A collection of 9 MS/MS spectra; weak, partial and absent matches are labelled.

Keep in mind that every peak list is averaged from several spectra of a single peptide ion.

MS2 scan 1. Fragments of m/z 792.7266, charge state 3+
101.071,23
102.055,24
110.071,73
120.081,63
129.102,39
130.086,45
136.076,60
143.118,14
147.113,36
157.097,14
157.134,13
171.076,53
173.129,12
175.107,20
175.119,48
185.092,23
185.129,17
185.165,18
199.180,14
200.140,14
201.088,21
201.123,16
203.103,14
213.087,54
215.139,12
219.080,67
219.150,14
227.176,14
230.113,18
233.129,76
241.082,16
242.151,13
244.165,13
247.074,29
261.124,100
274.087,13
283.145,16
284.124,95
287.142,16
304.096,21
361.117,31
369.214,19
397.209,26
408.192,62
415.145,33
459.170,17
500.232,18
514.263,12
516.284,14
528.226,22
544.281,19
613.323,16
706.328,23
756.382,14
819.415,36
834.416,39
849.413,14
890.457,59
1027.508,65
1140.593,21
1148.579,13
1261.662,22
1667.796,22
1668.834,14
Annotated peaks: {"imm(H)": 110.071, "y9+": 1027.508, "imm(F)": 120.081, "internal PYF": 408.192, "imm(Y)": 136.076, "y8+": 890.457, "y1+": 175.119, "y15++": 834.416, "y7+": 819.415, "internal PSDD": 415.145, "y6+": 706.328, "imm(Q)": 101.071, "b2-H2O+": 185.092, "y15+": 1667.796, "internal PSDDL": 528.226, "y10+": 1140.593, "a2+": 175.107, "b2+": 203.103, "y9++": 514.263}
Leading candidate: TTPYFVPSDDLLHAIC[+57.0215]TAAQR [0.90]

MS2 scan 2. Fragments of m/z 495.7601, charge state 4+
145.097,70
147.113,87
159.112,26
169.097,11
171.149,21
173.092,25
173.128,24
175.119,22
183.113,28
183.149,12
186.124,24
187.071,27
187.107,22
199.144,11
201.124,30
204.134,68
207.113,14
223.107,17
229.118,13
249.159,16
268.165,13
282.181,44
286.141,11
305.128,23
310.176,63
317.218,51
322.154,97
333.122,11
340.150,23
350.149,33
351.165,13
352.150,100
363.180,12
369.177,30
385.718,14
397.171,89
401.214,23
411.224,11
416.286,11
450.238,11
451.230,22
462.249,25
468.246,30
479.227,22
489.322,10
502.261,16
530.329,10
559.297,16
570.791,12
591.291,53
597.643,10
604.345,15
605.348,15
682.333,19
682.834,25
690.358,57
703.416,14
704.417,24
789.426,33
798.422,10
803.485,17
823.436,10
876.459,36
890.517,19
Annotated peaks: {"internal TSY": 352.150, "y1+": 147.113, "a2+": 145.097, "y2+": 204.134, "y3+": 317.218, "y3++": 159.112, "b2+": 173.092, "y2-H2O+": 186.124, "y2-NH3+": 187.107, "b10-H2O++": 570.791, "y4+": 416.286, "y5+": 530.329}
Leading candidate: TAYIDRIHTSYENVLGK [0.90]

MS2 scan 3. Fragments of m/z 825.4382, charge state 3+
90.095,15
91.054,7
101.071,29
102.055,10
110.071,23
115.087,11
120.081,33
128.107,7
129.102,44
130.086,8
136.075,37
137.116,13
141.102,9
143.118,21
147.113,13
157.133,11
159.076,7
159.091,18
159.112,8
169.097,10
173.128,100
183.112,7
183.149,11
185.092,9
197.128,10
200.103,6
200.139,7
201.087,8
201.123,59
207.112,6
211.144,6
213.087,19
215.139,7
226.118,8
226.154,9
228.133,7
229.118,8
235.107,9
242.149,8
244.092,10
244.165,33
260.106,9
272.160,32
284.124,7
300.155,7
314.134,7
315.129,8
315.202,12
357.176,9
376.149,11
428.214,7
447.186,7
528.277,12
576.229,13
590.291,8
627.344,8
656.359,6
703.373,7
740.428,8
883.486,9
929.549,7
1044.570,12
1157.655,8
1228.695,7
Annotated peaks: {"a2+": 173.128, "b2+": 201.123, "y1-H2O+": 129.102, "imm(Y)": 136.075, "y2+": 244.165, "b3+": 272.160, "imm(W)": 159.091, "y1+": 147.113, "internal PDYAE": 576.229, "y3+": 315.202, "internal DLWL": 528.277, "internal PDY": 376.149, "imm(E)": 102.055, "y2-H2O+": 226.154, "y1-NH3+": 130.086, "internal TPD": 314.134, "internal PDYA": 447.186, "b2-H2O+": 183.112}
Leading candidate: TVAVTPDYAEIAKLC[+57.0215]DLWLAPK [0.60]

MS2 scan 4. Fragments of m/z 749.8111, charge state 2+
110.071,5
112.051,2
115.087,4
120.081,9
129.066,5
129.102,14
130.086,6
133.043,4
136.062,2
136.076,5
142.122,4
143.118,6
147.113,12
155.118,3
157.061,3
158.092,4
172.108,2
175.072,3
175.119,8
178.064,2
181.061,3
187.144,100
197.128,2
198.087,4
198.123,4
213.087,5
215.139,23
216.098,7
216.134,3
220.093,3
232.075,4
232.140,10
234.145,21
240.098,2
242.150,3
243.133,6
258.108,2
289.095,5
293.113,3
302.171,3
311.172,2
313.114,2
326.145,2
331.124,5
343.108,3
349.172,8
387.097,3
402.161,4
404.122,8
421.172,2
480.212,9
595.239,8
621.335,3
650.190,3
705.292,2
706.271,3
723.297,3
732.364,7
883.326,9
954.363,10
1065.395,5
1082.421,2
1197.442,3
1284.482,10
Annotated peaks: {"a2+": 187.144, "b2+": 215.139, "y2+": 234.145, "y1-H2O+": 129.102, "y1+": 147.113, "y8+": 954.363, "y11+": 1284.482, "y7+": 883.326, "y4+": 480.212, "y3+": 349.172, "y5+": 595.239, "internal C[+57.0215]QD": 404.122, "y1-NH3+": 130.086, "internal SDQ": 331.124, "internal C[+57.0215]Q": 289.095, "y9-NH3+": 1065.395, "imm(C(cam))": 133.043, "internal SDQA": 402.161, "internal AC[+57.0215]": 232.075, "y6-NH3+": 706.271, "y2-H2O+": 216.134, "y6+": 723.297, "y10+": 1197.442, "b3+": 302.171, "b2-H2O+": 197.128, "y9+": 1082.421, "y6-H2O+": 705.292, "internal SDQ-H2O": 313.114}
Leading candidate: TLSDQAC[+57.0215]QDMDSK [0.99]

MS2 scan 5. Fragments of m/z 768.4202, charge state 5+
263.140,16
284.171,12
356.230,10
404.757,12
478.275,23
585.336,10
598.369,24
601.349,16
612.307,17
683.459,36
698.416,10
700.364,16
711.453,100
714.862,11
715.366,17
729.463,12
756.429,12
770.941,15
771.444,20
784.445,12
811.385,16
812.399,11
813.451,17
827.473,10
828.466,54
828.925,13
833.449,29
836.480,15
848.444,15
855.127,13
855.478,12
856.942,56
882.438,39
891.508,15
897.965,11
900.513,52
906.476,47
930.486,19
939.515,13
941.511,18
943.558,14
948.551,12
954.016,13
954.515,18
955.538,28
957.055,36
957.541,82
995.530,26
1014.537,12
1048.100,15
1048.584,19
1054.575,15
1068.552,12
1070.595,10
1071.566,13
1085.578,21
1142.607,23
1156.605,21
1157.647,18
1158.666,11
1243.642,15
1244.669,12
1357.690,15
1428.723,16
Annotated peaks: {"b6+": 711.453, "y9+": 957.541, "y8+": 828.466, "a6+": 683.459, "b23+++": 833.449, "b8+": 955.538, "b5+": 598.369, "b8++": 478.275, "y11+": 1156.605, "y10+": 1085.578, "y7+": 771.444, "y20++ iso1": 1048.584, "b21++": 1157.647, "y5+": 601.349, "y20++": 1048.100, "y9-H2O+": 939.515, "y10-NH3+": 1068.552, "b19-NH3++": 1014.537, "b7++": 404.757, "y2+": 284.171, "b6++": 356.230}
Leading candidate: TIRLNIPM[+15.9949]LSAAMDTVTEARLAIALAQEGGIGFIHK [0.85]

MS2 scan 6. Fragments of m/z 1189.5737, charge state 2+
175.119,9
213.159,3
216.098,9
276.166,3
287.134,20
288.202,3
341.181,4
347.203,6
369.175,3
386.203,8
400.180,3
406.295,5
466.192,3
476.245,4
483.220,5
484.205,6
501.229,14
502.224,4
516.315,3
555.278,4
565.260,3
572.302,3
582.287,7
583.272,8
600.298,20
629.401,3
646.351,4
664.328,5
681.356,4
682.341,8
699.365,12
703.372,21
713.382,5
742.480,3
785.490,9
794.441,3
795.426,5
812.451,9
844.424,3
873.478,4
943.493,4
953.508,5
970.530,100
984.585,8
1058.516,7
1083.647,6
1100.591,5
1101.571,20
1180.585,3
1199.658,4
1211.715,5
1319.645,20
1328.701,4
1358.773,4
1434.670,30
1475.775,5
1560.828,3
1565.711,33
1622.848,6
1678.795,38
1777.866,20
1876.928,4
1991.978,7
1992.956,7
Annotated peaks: {"y10+": 970.530, "y16+": 1678.795, "y15+": 1565.711, "y14+": 1434.670, "y7+": 703.372, "y11+": 1101.571, "y13+": 1319.645, "y17+": 1777.866, "y1+": 175.119, "b7-H2O+": 682.341, "b6-H2O+": 583.272, "y3+": 347.203, "b5-H2O+": 484.205, "b8-H2O+": 795.426, "y10-NH3+": 953.508, "y9+": 873.478, "y4+": 476.245, "y6+": 646.351, "y18+": 1876.928, "internal VL": 213.159, "y5-NH3+": 572.302, "y2+": 276.166, "b4-H2O+": 369.175}
Leading candidate: TN[+0.9840]AVDVVLMDMSMPGIGGLEATR [0.99]

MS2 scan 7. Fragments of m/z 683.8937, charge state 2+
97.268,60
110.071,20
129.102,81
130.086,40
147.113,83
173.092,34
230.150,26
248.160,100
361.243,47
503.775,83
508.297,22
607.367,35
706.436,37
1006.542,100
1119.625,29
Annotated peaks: {"b9+": 1006.542, "y2+": 248.160, "y1+": 147.113, "b9++": 503.775, "y1-H2O+": 129.102, "y3+": 361.243, "y1-NH3+": 130.086, "b6+": 706.436, "b5+": 607.367, "b10+": 1119.625, "y2-H2O+": 230.150, "b4+": 508.297, "imm(H)": 110.071}
Leading candidate: TRIHVVQGDITK [0.99]

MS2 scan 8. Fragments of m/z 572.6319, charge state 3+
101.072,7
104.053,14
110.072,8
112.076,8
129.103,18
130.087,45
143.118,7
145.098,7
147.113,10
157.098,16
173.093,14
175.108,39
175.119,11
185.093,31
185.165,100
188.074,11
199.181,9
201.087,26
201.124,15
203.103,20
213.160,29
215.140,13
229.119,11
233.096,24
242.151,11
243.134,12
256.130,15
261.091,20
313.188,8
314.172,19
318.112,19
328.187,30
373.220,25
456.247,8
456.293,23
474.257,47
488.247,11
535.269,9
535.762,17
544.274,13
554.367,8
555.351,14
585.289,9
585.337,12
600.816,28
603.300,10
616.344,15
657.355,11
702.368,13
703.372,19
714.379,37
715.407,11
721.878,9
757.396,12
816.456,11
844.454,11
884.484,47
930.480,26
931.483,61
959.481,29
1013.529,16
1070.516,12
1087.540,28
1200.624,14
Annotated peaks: {"a2+": 175.108, "b2-H2O+": 185.093, "y8+": 959.481, "y10++": 600.816, "y9+": 1087.540, "y3+": 373.220, "b2+": 203.103, "internal AEI": 314.172, "y9-NH3++": 535.762, "b3-H2O+": 256.130, "y5+": 616.344, "y10+": 1200.624, "y9++": 544.274, "y9-NH3+": 1070.516, "y1+": 175.119, "y6+": 715.407, "y7+": 844.454, "y11++": 657.355, "y4+": 488.247, "y12++": 721.878, "y9-H2O++": 535.269, "imm(Q)": 101.072}
Leading candidate: TTAEIIQDEVKDTPR [0.99]

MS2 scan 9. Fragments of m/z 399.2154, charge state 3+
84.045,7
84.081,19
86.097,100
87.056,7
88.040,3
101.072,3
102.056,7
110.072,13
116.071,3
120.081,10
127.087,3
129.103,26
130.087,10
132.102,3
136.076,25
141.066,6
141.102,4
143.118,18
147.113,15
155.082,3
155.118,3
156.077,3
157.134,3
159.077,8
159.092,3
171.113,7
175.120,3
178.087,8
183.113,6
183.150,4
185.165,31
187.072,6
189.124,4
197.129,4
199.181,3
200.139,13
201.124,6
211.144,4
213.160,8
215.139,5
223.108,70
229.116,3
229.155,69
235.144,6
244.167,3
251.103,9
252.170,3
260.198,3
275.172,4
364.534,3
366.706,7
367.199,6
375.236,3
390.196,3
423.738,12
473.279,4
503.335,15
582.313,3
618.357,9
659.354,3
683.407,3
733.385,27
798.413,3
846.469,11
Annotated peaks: {"imm(L/I)": 86.097, "a2+": 223.108, "internal VL-CO": 185.165, "y6+": 733.385, "y1-H2O+": 129.103, "imm(Y)": 136.076, "imm(K-NH3)": 84.081, "y1+": 147.113, "y4+": 503.335, "y3-NH3++": 200.139, "y7++": 423.738, "y7+": 846.469, "y1-NH3+": 130.087, "b2+": 251.103, "y5+": 618.357, "internal VL": 213.160, "internal LD-CO": 201.124, "y6++": 367.199, "y2+": 260.198, "imm(D)": 88.040, "y4++": 252.170, "internal LD": 229.116}
Leading candidate: SYVLDDSRIK [0.99]

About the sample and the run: The biological material was derived from Escherichia coli. MS/MS fragmentation: HCD.